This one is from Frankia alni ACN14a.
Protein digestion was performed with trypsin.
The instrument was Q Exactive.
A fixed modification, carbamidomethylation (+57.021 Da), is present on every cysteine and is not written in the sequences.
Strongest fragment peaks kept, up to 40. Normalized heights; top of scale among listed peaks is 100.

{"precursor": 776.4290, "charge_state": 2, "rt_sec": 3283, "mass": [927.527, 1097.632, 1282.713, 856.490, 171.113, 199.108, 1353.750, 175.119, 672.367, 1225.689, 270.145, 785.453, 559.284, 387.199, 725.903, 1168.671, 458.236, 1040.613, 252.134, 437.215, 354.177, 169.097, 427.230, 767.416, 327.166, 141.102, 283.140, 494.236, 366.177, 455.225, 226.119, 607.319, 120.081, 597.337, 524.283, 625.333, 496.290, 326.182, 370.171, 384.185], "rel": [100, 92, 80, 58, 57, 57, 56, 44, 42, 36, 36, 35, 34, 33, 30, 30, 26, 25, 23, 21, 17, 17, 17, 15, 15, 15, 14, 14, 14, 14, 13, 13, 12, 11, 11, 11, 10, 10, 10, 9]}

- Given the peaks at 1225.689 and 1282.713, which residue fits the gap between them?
  Difference 57.024, in line with glycine (G) (residue mass 57.021).

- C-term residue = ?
  Arginine [R].

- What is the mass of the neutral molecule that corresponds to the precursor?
  1550.843 Da, the result of (m/z minus 1.00728) times 2.

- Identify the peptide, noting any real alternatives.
  TPAGGAGLAALLTAPDR
Reliability: 0.99

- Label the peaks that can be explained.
    141.102 PA-CO internal
  169.097 PA internal
  171.113 a2
  175.119 y1
  199.108 b2
  226.119 PAG internal
  252.134 b3-H2O
  270.145 b3
  283.140 PAGG internal
  327.166 b4
  354.177 PAGGA internal
  366.177 b5-H2O
  370.171 y3-NH3
  384.185 b5
  387.199 y3
  427.230 a6
  437.215 b6-H2O
  455.225 b6
  458.236 y4
  494.236 b7-H2O
  559.284 y5
  597.337 a8
  607.319 b8-H2O
  625.333 b8
  672.367 y6
  725.903 y16 2+
  785.453 y7
  856.490 y8
  927.527 y9
  1040.613 y10
  1097.632 y11
  1168.671 y12
  1225.689 y13
  1282.713 y14
  1353.750 y15

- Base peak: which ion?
  The ion y9 gives the peak at m/z 927.527; it corresponds to the last 9 residues (AALLTAPDR), charge 1+.

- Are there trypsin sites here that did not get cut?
  Zero missed sites.

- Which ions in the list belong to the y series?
  y1, y3, y4, y5, y6, y7, y8, y9, y10, y11, y12, y13, y14, y15 and y16.

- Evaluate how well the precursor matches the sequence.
  Theoretical m/z = 776.4281, thus error = +1.2 ppm.